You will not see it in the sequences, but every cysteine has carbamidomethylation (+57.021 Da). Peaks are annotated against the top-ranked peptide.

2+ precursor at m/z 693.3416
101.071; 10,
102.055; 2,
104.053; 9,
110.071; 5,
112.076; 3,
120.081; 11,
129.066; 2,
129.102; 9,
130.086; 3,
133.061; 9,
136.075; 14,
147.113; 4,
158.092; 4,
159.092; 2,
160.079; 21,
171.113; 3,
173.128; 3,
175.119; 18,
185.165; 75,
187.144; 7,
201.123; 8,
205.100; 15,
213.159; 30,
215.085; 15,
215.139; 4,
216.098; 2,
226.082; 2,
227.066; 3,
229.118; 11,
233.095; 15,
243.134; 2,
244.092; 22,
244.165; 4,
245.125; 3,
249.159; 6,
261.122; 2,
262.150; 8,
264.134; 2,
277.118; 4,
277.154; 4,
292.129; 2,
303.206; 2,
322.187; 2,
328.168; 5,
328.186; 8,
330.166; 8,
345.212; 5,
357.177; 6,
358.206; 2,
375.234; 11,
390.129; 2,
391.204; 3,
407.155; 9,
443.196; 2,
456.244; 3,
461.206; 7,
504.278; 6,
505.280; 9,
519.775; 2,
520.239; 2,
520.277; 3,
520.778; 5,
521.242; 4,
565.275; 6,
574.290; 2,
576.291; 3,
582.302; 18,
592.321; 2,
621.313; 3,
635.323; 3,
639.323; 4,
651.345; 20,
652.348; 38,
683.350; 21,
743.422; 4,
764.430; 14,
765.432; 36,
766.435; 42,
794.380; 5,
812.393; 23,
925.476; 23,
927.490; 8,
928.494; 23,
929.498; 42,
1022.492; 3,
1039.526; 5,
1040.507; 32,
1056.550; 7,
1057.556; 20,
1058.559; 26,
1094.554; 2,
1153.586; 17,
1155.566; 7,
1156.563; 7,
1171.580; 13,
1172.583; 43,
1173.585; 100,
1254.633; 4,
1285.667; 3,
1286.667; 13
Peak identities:
m/z 175.119: y1 +R
m/z 322.187: y2 +F
m/z 582.302: y4 +PY
m/z 683.350: y5 +T
m/z 812.393: y6 +E
m/z 925.476: y7 +L
m/z 1040.507: y8 +D
m/z 1153.586: y9 +L
m/z 1254.633: y10 +T
m/z 233.095: b2 +MT
m/z 461.206: b4 +LD
m/z 574.290: b5 +L
m/z 158.092: y1-NH3
m/z 565.275: y4-NH3
m/z 794.380: y6-H2O
m/z 1022.492: y8-H2O
m/z 215.085: b2-H2O
m/z 328.168: b3-H2O
m/z 443.196: b4-H2O
m/z 205.100: a2
m/z 330.166: int. TLD
m/z 102.055: immonium E
m/z 104.053: immonium M
m/z 120.081: immonium F
m/z 136.075: immonium Y
Peptide matches:
1. MTLDLETPYFR 99%
PTMs: none
Chemical formula: C63H96N14O19S
Error: -0.8 ppm
Matched intensity: 25%
Bond coverage: 9 of 10
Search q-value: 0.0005
Observed mass: 1384.669 Da
Cleavage: one end was not made by the enzyme
Residues the ladder does not order: P8-Y9

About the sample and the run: enzyme=trypsin. What were the spectra measured on? Q Exactive HF-X.